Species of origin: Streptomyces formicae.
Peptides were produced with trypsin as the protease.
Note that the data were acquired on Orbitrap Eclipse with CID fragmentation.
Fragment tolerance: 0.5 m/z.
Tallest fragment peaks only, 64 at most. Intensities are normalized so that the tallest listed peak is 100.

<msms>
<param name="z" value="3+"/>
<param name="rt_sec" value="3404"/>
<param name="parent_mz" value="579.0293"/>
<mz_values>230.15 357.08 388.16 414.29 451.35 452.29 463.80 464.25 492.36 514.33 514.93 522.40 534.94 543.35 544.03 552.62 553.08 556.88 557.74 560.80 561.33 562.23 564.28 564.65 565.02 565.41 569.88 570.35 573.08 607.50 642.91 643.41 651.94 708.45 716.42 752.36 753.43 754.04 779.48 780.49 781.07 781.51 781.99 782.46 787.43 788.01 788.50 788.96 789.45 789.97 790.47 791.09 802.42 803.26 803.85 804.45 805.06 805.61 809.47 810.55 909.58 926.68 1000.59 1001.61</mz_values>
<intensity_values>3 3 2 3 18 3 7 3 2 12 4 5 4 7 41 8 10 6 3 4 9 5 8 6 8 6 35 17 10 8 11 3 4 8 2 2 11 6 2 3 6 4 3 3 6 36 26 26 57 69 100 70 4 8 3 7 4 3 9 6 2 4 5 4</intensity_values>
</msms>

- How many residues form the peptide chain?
  Peptide length = 11 residues.

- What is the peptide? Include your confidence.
  1. (tmtpro)-LRGPVVTEGAK(tmtpro) (0.99)

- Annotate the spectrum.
  414.29 b5²⁺, 451.35 y1, 452.29 y1+i, 463.80 b6²⁺, 514.33 b7²⁺, 522.40 y2, 544.03 y8-H2O²⁺, 553.08 y8²⁺, 561.33 y3-H2O, 569.88 b8-H2O²⁺, 607.50 b9²⁺, 642.91 b10²⁺, 708.45 y4, 809.47 y5, 926.68 b6

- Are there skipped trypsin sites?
  The count is 1, after R2.